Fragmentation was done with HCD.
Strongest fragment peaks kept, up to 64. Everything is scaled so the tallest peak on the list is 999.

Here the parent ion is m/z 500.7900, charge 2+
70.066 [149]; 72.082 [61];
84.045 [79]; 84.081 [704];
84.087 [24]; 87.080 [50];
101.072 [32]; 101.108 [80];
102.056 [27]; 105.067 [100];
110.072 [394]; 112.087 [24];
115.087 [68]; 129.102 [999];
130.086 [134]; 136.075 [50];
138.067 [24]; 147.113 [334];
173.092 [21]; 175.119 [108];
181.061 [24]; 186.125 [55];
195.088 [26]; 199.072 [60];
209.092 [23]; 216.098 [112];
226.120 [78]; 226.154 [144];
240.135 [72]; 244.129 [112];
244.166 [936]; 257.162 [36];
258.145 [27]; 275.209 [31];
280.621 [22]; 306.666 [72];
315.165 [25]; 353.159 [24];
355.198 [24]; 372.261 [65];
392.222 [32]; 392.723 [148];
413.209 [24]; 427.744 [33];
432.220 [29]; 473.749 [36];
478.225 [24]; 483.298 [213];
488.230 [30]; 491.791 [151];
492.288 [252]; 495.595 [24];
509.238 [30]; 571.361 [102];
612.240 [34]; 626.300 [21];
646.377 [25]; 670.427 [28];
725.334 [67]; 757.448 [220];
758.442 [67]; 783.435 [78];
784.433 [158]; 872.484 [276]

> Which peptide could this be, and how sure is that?
1) KDSVAAGKPK	good

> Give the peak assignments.
147.113: y1; 244.166: y2; 372.261: y3; 571.361: y6; 670.427: y7; 757.448: y8; 872.484: y9; 244.129: b2; 315.165: b7^2+; 427.744: b9^2+; 129.102: y1-H2O; 130.086: y1-NH3; 226.154: y2-H2O; 483.298: y5-NH3; 226.120: b2-H2O; 413.209: b4-NH3; 101.108: a1; 491.791: precursor-H2O^2+; 186.125: internal GK; 240.135: internal SVA-H2O; 257.162: internal AGK; 258.145: internal SVA; 70.066: imm(P); 72.082: imm(V); 84.081: imm(K-NH3)